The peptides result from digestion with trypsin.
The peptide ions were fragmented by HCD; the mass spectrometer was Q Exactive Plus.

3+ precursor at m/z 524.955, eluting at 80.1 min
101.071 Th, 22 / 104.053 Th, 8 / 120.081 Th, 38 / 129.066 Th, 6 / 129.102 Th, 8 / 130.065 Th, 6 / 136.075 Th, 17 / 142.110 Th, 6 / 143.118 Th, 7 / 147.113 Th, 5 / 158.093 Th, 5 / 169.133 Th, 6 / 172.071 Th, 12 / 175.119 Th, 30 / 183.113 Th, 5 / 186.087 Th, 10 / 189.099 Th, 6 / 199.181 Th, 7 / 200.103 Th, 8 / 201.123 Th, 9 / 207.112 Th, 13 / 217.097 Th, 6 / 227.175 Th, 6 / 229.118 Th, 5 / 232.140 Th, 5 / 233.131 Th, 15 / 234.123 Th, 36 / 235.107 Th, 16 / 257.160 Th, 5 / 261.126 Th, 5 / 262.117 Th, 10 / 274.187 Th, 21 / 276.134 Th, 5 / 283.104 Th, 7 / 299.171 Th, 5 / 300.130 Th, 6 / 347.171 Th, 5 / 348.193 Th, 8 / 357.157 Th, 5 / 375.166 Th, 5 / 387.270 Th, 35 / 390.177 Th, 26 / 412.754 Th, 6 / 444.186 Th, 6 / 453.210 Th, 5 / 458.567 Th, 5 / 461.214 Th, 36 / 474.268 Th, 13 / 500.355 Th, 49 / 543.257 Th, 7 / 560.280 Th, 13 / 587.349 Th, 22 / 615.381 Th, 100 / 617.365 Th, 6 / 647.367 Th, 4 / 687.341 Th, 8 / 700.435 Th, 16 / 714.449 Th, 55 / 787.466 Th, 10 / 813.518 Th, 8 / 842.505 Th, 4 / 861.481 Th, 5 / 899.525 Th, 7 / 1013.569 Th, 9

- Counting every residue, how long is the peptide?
  14 residues.

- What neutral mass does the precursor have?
  With 1.00728 as the proton mass, (m/z − 1.00728) × 3 = 1571.843 Da.

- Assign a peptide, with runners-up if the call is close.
    NFQAVNGQVDLLVR: 99%

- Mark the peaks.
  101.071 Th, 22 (imm(Q)) / 104.053 Th, 8 (?) / 120.081 Th, 38 (imm(F)) / 129.066 Th, 6 (?) / 129.102 Th, 8 (?) / 130.065 Th, 6 (?) / 136.075 Th, 17 (?) / 142.110 Th, 6 (?) / 143.118 Th, 7 (?) / 147.113 Th, 5 (?) / 158.093 Th, 5 (y1-NH3) / 169.133 Th, 6 (?) / 172.071 Th, 12 (int NG) / 175.119 Th, 30 (y1) / 183.113 Th, 5 (?) / 186.087 Th, 10 (int GQ) / 189.099 Th, 6 (?) / 199.181 Th, 7 (int LL-CO) / 200.103 Th, 8 (int QA) / 201.123 Th, 9 (int DL-CO) / 207.112 Th, 13 (?) / 217.097 Th, 6 (?) / 227.175 Th, 6 (int LL) / 229.118 Th, 5 (int DL) / 232.140 Th, 5 (?) / 233.131 Th, 15 (?) / 234.123 Th, 36 (a2) / 235.107 Th, 16 (?) / 257.160 Th, 5 (y2-NH3) / 261.126 Th, 5 (?) / 262.117 Th, 10 (b2) / 274.187 Th, 21 (y2) / 276.134 Th, 5 (int FQ) / 283.104 Th, 7 (?) / 299.171 Th, 5 (int QAV) / 300.130 Th, 6 (int NGQ) / 347.171 Th, 5 (int FQA) / 348.193 Th, 8 (?) / 357.157 Th, 5 (?) / 375.166 Th, 5 (?) / 387.270 Th, 35 (y3) / 390.177 Th, 26 (b3) / 412.754 Th, 6 (y7-H2O^2) / 444.186 Th, 6 (b4-NH3) / 453.210 Th, 5 (?) / 458.567 Th, 5 (?) / 461.214 Th, 36 (b4) / 474.268 Th, 13 (?) / 500.355 Th, 49 (y4) / 543.257 Th, 7 (b5-NH3) / 560.280 Th, 13 (b5) / 587.349 Th, 22 (?) / 615.381 Th, 100 (y5) / 617.365 Th, 6 (?) / 647.367 Th, 4 (y12-H2O^2) / 687.341 Th, 8 (?) / 700.435 Th, 16 (?) / 714.449 Th, 55 (y6) / 787.466 Th, 10 (?) / 813.518 Th, 8 (?) / 842.505 Th, 4 (y7) / 861.481 Th, 5 (?) / 899.525 Th, 7 (y8) / 1013.569 Th, 9 (y9)

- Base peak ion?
  What appears at m/z 615.381 is y5, namely the last 5 residues (DLLVR), charge 1+.

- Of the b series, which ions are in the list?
  b2, b3, b4 and b5.

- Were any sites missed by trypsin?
  None were missed.

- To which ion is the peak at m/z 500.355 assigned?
  The ion y4 accounts for m/z 500.355: the last 4 residues (LLVR), charge 1+.